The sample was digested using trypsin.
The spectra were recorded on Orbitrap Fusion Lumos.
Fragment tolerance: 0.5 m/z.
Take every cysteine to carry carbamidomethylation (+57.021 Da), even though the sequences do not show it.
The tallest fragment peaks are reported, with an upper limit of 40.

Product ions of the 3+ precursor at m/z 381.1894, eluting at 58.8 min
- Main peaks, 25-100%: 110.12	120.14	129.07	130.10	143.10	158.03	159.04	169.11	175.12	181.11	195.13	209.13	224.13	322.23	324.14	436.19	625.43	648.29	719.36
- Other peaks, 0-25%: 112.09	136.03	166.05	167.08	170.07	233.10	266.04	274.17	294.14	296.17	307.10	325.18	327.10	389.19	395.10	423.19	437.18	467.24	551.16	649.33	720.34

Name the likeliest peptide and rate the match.
  VWHAPDNFR: 0.99

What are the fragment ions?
{"175.12": "y1 +R", "322.23": "y2 +F", "436.19": "y3 +N", "551.16": "y4 +D", "648.29": "y5 +P", "719.36": "y6 +A", "423.19": "b3 +VWH", "296.17": "b5(2+) +AP", "110.12": "immonium H", "120.14": "immonium F", "159.04": "immonium W", "437.18": "y3+i", "649.33": "y5+i", "720.34": "y6+i"}

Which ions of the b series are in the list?
b3 and b5.

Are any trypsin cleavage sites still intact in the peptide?
Zero.